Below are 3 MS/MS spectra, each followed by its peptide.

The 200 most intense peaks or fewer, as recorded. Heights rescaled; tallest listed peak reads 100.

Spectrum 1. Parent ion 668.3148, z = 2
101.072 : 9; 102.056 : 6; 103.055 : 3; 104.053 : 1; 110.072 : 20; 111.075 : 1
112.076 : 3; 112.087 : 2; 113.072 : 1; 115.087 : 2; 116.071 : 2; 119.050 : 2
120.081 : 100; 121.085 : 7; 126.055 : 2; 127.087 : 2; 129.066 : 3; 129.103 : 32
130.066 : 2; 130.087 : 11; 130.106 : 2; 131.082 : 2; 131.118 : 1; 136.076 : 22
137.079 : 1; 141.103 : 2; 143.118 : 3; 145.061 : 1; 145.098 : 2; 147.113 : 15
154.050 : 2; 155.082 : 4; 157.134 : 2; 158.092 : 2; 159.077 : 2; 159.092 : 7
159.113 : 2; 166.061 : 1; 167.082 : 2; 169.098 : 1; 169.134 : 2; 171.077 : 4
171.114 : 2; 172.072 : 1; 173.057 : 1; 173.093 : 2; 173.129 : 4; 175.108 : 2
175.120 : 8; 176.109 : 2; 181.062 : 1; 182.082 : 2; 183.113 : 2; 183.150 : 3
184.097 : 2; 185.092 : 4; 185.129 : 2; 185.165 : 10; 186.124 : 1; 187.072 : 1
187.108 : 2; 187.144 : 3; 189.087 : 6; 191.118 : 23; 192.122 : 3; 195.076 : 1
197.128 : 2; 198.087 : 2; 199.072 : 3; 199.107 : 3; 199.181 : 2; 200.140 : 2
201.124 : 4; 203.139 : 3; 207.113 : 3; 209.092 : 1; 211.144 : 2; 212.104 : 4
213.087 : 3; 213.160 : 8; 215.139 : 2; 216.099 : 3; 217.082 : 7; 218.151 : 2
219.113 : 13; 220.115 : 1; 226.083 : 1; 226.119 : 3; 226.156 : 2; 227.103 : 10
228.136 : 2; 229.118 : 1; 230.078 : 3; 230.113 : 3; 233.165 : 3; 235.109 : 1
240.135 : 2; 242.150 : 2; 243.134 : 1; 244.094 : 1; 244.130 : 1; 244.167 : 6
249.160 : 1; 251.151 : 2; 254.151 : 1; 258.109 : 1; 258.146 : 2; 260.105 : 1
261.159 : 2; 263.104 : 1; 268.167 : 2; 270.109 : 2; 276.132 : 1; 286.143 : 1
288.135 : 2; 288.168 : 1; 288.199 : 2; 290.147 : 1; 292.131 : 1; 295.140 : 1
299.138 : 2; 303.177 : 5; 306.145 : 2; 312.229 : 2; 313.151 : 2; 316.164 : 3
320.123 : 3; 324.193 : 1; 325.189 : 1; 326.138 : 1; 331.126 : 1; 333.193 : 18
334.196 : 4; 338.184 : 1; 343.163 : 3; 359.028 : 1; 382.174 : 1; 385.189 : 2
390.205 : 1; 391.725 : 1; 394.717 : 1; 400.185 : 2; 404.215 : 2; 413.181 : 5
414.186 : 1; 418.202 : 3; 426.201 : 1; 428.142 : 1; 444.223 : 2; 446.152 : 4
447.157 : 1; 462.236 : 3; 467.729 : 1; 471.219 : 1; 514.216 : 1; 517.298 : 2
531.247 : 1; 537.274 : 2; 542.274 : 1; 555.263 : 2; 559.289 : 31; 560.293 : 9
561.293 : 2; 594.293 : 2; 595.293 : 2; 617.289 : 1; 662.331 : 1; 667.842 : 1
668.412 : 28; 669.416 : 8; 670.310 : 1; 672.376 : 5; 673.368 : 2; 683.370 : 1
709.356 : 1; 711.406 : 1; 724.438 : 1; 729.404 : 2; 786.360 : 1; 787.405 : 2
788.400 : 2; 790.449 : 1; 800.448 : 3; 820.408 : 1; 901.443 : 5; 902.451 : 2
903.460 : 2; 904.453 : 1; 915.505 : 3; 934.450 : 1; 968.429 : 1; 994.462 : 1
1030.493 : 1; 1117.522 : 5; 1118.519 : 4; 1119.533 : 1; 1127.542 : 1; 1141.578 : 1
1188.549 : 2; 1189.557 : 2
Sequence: FASENDLPEWK (very high)
Protein: Ran-specific GTPase-activating protein (RANBP1, P43487); Protein's organism: Homo sapiens
Ions assigned: 120.081 = imm F, 129.103 = y1-H2O+, 559.289 = y4+, 191.118 = a2+, 333.193 = y2+, 147.113 = y1+, 219.113 = b2+, 130.087 = y1-NH3+, 227.103 = internal PE, 560.293 = y4+ isotope, 159.092 = imm W, 121.085 = imm F isotope, 217.082 = internal SE, 102.056 = imm E, 189.087 = internal SE-CO, 901.443 = y7+, 672.376 = y5+, 1117.522 = y9+, 413.181 = internal PEW, 201.124 = internal DL-CO, 446.152 = internal SEND, 1118.519 = y9+ isotope, 334.196 = y2+ isotope, 199.072 = internal SE-H2O, 343.163 = internal NDL, 230.078 = internal ND, 462.236 = y3+, 192.122 = a2+ isotope, 216.099 = internal EN-CO, 199.107 = internal PE-CO, 183.150 = internal LP-CO, 316.164 = y2-NH3+, 787.405 = y6+, 444.223 = y3-H2O+, 306.145 = b3+, 159.077 = internal AS, 561.293 = y4+ 2nd isotope, 902.451 = y7+ isotope, 288.135 = b3-H2O+, 1189.557 = y10+ isotope, 211.144 = internal LP, 903.460 = y7+ 2nd isotope, 1188.549 = y10+, 130.106 = y1-H2O+ isotope, 131.082 = internal AS-CO, 220.115 = b2+ isotope, 226.083 = internal EN-H2O, 331.126 = internal SEN, 244.094 = internal EN, 1030.493 = y8+, 447.157 = internal SEND isotope, 209.092 = internal PE-H2O, 229.118 = internal DL, 414.186 = internal PEW isotope

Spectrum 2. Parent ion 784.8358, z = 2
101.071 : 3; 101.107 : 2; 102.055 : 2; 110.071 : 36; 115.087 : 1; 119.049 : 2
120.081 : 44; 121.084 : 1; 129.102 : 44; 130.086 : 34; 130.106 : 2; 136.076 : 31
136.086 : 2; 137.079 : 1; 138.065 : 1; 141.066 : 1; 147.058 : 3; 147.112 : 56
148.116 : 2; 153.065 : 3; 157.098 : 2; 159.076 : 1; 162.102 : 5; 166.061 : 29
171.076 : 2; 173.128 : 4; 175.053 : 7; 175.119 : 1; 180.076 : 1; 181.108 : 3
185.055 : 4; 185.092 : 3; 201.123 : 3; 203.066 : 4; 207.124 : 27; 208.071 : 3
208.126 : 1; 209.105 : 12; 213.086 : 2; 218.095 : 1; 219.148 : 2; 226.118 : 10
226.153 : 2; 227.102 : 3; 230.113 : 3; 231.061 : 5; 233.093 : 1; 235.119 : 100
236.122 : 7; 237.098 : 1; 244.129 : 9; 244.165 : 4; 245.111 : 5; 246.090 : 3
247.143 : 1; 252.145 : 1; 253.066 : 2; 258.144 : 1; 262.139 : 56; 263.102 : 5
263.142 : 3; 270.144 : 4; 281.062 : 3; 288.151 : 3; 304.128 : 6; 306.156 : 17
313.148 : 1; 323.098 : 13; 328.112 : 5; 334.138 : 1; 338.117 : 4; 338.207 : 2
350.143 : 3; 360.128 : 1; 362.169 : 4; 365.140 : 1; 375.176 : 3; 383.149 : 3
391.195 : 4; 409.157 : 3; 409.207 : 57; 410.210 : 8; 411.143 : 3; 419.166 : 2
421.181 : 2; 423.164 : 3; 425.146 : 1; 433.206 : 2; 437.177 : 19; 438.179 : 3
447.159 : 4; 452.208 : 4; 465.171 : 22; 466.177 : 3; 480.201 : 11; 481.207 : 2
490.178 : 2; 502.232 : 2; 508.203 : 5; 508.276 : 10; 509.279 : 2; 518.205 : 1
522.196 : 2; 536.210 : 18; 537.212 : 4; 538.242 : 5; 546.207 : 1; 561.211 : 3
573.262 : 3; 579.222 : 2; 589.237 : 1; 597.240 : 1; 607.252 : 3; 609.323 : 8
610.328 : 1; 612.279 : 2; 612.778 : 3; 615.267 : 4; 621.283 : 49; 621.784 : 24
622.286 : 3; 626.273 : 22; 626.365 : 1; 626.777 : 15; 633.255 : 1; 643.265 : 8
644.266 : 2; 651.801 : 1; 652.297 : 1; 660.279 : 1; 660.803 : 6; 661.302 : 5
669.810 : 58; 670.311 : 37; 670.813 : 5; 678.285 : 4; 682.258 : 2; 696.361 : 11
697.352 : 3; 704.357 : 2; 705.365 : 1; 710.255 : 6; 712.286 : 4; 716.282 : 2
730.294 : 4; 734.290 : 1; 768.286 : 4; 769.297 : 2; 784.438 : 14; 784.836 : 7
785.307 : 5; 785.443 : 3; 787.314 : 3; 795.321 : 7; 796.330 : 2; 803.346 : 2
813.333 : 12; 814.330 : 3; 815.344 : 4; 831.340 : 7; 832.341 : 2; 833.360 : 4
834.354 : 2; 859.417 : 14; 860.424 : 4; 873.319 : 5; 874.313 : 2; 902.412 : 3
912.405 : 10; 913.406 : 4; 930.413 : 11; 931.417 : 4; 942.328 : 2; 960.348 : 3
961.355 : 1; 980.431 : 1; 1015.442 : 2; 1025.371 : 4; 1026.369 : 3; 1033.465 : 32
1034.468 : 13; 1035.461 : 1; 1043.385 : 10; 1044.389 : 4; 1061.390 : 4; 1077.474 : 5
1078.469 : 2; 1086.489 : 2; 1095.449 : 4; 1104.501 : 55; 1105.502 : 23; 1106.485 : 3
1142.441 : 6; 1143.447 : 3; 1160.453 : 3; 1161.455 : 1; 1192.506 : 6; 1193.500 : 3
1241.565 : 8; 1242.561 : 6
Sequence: DDPHAC[+71.0371]YSTVFDK (high)
Protein: Albumin (ALB, P02769); Protein's organism: Bos taurus
Ions assigned: 235.119 = internal PH, 669.810 = y11++, 409.207 = y3+, 147.112 = y1+, 262.139 = y2+, 1104.501 = y9+, 621.283 = y10++, 129.102 = y1-H2O+, 120.081 = imm F, 670.311 = y11++ isotope, 110.071 = imm H, 130.086 = y1-NH3+, 1033.465 = y8+, 136.076 = imm Y, 207.124 = internal PH-CO, 621.784 = y10++ isotope, 1105.502 = y9+ isotope, 465.171 = b4+, 437.177 = a4+, 536.210 = b5+, 306.156 = internal PHA, 859.417 = y7+, 1034.468 = y8+ isotope, 209.105 = internal HA, 696.361 = y6+, 480.201 = internal PHAC[+71.0371], 508.276 = y4+, 1043.385 = b9-H2O+, 244.129 = y2-H2O+, 1241.565 = y10+, 609.323 = y5+, 410.210 = y3+ isotope, 643.265 = internal PHAC[+71.0371]Y, 236.122 = internal PH isotope, 784.836 = precursor++, 710.255 = b6+, 660.803 = y11-H2O++, 1242.561 = y10+ isotope, 873.319 = b7+, 263.102 = internal FD, 328.112 = b3+, 245.111 = y2-NH3+, 231.061 = b2+, 670.813 = y11++ 2nd isotope, 661.302 = y11-H2O++ isotope, 730.294 = internal PHAC[+71.0371]YS, 391.195 = y3-H2O+, 173.128 = internal TV-CO, 338.117 = internal C[+71.0371]Y, 860.424 = y7+ isotope, 1061.390 = b9+, 1044.389 = b9-H2O+ isotope, 537.212 = b5+ isotope, 362.169 = internal VFD, 447.159 = b4-H2O+, 203.066 = a2+, 185.092 = internal DP-CO, 246.090 = internal AC[+71.0371], 263.142 = y2+ isotope, 383.149 = internal HAC[+71.0371], 622.286 = y10++ 2nd isotope, 466.177 = b4+ isotope, 201.123 = internal TV, 438.179 = a4+ isotope, 181.108 = internal HA-CO, 350.143 = internal DPH, 960.348 = b8+, 612.778 = y10-H2O++ isotope, 421.181 = internal DPHA, 644.266 = internal PHAC[+71.0371]Y isotope, 522.196 = b9-H2O++, 213.086 = internal DP, 1086.489 = y9-H2O+, 481.207 = internal PHAC[+71.0371] isotope, 130.106 = y1-H2O+ isotope, 682.258 = a6+, 612.279 = y10-H2O++, 101.107 = imm K, 509.279 = y4+ isotope, 148.116 = y1+ isotope, 219.148 = internal VF-CO, 137.079 = imm Y isotope, 121.084 = imm F isotope, 218.095 = internal AC[+71.0371]-CO, 425.146 = internal C[+71.0371]YS, 610.328 = y5+ isotope, 247.143 = internal VF, 208.126 = internal PH-CO isotope, 961.355 = b8+ isotope

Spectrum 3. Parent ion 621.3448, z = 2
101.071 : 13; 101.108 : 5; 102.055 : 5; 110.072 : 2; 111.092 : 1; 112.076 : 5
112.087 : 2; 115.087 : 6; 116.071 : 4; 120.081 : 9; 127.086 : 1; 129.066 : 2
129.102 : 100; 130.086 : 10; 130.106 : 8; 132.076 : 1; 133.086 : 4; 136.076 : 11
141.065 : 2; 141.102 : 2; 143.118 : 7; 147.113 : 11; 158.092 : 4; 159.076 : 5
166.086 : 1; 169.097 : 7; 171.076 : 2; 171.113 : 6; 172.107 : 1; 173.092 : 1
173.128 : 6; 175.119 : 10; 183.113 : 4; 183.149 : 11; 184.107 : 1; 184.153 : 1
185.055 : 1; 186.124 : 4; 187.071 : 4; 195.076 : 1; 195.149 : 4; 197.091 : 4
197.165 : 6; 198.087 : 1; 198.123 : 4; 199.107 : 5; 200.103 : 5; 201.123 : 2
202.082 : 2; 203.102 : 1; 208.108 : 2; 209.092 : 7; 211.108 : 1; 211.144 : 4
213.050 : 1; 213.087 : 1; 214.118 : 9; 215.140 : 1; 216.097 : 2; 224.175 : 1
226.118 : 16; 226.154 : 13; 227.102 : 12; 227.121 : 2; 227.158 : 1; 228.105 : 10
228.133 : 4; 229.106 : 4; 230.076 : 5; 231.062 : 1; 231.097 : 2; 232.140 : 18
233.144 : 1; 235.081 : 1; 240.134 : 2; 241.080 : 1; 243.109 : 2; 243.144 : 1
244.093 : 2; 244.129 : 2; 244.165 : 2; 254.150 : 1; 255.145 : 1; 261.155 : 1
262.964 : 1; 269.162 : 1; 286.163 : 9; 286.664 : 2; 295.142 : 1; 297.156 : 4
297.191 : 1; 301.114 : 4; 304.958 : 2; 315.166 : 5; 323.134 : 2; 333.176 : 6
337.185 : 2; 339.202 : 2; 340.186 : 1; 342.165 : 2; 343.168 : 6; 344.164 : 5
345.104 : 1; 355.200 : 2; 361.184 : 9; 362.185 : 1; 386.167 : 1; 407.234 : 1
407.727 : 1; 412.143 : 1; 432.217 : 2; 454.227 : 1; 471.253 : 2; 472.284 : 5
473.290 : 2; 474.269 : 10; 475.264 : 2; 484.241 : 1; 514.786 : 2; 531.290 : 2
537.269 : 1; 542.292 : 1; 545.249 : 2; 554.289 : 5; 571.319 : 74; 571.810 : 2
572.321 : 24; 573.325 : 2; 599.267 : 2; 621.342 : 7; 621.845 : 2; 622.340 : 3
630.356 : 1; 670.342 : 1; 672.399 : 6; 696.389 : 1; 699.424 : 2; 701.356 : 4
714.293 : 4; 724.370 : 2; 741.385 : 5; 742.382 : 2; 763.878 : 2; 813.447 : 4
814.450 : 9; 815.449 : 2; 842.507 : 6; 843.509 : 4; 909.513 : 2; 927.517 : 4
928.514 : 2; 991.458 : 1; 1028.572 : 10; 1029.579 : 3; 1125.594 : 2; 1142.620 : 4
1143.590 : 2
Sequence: VNTLIRPDGEK (very high)
Protein: Large ribosomal subunit protein uL23 (RPL23A, P62750); Protein's organism: Homo sapiens
Ions assigned: 129.102 = y1-H2O+, 147.113 = y1+, 130.086 = y1-NH3+, 1028.572 = y9+, 214.118 = b2+, 130.106 = y1-H2O+ isotope, 621.342 = precursor++, 333.176 = y3+, 315.166 = b3+, 102.055 = imm E, 101.108 = imm K, 701.356 = y6+, 927.517 = y8+, 1142.620 = y10+, 297.156 = b3-H2O+, 197.091 = b2-NH3+, 186.124 = a2+, 1029.579 = y9+ isotope, 514.786 = y9++, 571.810 = y10++, 621.845 = precursor++ isotope, 909.513 = b8+, 112.087 = imm R-NH3, 1125.594 = y10-NH3+, 928.514 = y8+ isotope, 407.727 = y7++

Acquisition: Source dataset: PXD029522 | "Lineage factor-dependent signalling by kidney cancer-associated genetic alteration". Sample organism: Homo sapiens. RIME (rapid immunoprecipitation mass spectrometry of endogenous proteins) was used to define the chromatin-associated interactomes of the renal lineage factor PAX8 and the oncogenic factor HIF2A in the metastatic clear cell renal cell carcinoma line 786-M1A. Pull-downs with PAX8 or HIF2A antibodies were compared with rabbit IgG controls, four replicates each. The protease used was trypsin. Instrument: Q Exactive (fragmentation by HCD).